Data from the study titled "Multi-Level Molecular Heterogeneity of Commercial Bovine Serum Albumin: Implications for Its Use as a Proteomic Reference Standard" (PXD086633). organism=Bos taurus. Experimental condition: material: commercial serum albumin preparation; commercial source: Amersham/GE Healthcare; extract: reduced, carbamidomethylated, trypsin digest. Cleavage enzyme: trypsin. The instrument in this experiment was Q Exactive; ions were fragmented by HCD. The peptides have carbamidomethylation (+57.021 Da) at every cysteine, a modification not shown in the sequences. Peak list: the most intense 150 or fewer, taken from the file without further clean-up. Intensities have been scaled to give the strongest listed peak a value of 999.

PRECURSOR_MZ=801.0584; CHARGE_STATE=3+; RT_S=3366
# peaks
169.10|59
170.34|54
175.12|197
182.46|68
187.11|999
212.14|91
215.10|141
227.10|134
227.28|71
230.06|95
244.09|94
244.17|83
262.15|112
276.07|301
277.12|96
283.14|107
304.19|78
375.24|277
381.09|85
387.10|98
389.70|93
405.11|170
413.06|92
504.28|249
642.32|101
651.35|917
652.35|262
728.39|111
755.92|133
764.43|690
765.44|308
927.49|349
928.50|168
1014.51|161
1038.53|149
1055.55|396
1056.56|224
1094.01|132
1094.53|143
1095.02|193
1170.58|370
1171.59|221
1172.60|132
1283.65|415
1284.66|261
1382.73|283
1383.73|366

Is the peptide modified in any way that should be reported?
No, nothing to report.

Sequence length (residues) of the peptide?
It has 20 residues.

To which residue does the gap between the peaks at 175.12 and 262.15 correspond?
The step is 87.03; serine (S) has residue mass 87.03 and matches it.

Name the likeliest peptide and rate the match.
#1 DVCDEGNTKVLDQYIFELSR 0.99

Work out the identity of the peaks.
175.12,y1
187.11,a2
215.10,b2
244.09,internal-DQ
262.15,y2
276.07,internal-CD
277.12,internal-FE
375.24,y3
405.11,internal-CDE
504.28,y4
651.35,y5
652.35,y5 M+1
755.92,y12(2+)
764.43,y6
765.44,y6 M+1
927.49,y7
928.50,y7 M+1
1038.53,y8-NH3
1055.55,y8
1056.56,y8 M+1
1170.58,y9
1171.59,y9 M+1
1172.60,y9 M+2
1283.65,y10
1284.66,y10 M+1
1382.73,y11
1383.73,y11 M+1

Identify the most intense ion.
The ion at m/z 187.11 is a2, corresponding to the first 2 residues (DV), charge 1+, minus CO.

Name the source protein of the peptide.
Vitamin D-binding protein (GC, Q3MHN5), residues 332 to 351 (shared; other genes: 1).

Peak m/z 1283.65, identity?
Identity of m/z 1283.65: y10 - the last 10 residues (LDQYIFELSR), charge 1+.

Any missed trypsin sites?
1: after K9.